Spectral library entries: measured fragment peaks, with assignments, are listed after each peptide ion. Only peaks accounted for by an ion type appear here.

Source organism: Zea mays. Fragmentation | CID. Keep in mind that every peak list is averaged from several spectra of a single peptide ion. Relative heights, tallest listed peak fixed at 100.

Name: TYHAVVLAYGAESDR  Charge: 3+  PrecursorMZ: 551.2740
m/z=377.1731, int=8, annotation=y3
m/z=402.1710, int=6, annotation=b3
m/z=473.2127, int=8, annotation=b4
m/z=506.2108, int=15, annotation=y4
m/z=572.2754, int=24, annotation=b5
m/z=577.2481, int=29, annotation=y5
m/z=634.2702, int=100, annotation=y6
m/z=671.3405, int=27, annotation=b6
m/z=784.4258, int=19, annotation=b7
m/z=797.3328, int=24, annotation=y7
m/z=855.4542, int=31, annotation=b8
m/z=868.3664, int=13, annotation=y8
P(correct): 0.99

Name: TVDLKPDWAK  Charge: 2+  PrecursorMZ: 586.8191
m/z=201.1198, int=5, annotation=b2
m/z=316.1438, int=31, annotation=b3
m/z=357.2061, int=3, annotation=internal DLK
m/z=399.1596, int=11, annotation=internal PDW
m/z=401.2332, int=5, annotation=a4
m/z=404.2219, int=14, annotation=y3
m/z=429.2325, int=8, annotation=b4
m/z=470.1956, int=12, annotation=internal PDWA
m/z=486.7528, int=17, annotation=y8^2
m/z=519.2472, int=6, annotation=y4
m/z=527.2526, int=5, annotation=internal KPDW
m/z=536.2871, int=12, annotation=y9^2
m/z=577.8046, int=4, annotation=parent-H2O^2
m/z=598.2892, int=11, annotation=y5-H2O
m/z=616.2986, int=100, annotation=y5
m/z=726.3830, int=4, annotation=y6-H2O
m/z=727.3672, int=7, annotation=y6-NH3
m/z=744.3927, int=42, annotation=y6
m/z=769.3969, int=10, annotation=b7
m/z=857.4754, int=28, annotation=y7
m/z=954.4915, int=6, annotation=y8-H2O
m/z=955.4806, int=9, annotation=b8
m/z=972.5007, int=79, annotation=y8
m/z=1026.5117, int=6, annotation=b9
m/z=1071.5697, int=4, annotation=y9
P(correct): 0.99

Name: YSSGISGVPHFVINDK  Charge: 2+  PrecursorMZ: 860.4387
m/z=395.1485, int=15, annotation=b4
m/z=480.2379, int=22, annotation=a5
m/z=489.2600, int=23, annotation=y4
m/z=508.2323, int=15, annotation=b5
m/z=588.3266, int=13, annotation=y5
m/z=595.2650, int=10, annotation=b6
m/z=624.2889, int=8, annotation=a7
m/z=634.2722, int=6, annotation=b7-H2O
m/z=652.2827, int=12, annotation=b7
m/z=723.3559, int=20, annotation=a8
m/z=733.3418, int=11, annotation=b8-H2O
m/z=735.3825, int=37, annotation=y6
m/z=751.3503, int=32, annotation=b8
m/z=778.8955, int=15, annotation=y15^2
m/z=851.4213, int=15, annotation=parent-H2O^2
m/z=872.4530, int=8, annotation=y7
m/z=952.4823, int=7, annotation=y8-NH3
m/z=969.5018, int=100, annotation=y8
m/z=1125.5922, int=18, annotation=y10
m/z=1132.5295, int=7, annotation=b11
m/z=1212.6243, int=23, annotation=y11
P(correct): 0.99

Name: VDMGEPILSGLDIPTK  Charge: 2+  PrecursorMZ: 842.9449
m/z=318.1059, int=11, annotation=internal MGE
m/z=340.1808, int=22, annotation=internal EPI
m/z=345.2069, int=39, annotation=y3
m/z=346.1366, int=10, annotation=b3
m/z=403.1587, int=15, annotation=b4
m/z=433.1320, int=25, annotation=internal DMGE
m/z=458.2906, int=12, annotation=y4
m/z=504.2044, int=23, annotation=a5
m/z=514.1874, int=10, annotation=b5-H2O
m/z=532.1991, int=88, annotation=b5
m/z=573.3170, int=10, annotation=y5
m/z=577.3361, int=42, annotation=y11^2
m/z=629.2506, int=9, annotation=b6
m/z=735.8865, int=18, annotation=y14^2
m/z=742.3330, int=22, annotation=b7
m/z=743.4181, int=32, annotation=y7
m/z=830.4494, int=53, annotation=y8
m/z=833.9260, int=8, annotation=parent-H2O^2
m/z=834.4252, int=10, annotation=parent-NH3^2
m/z=855.4174, int=18, annotation=b8
m/z=942.4461, int=9, annotation=b9
m/z=943.5355, int=37, annotation=y9
m/z=1153.6680, int=100, annotation=y11
m/z=1282.7122, int=5, annotation=y12
m/z=1339.7306, int=8, annotation=y13
P(correct): 0.99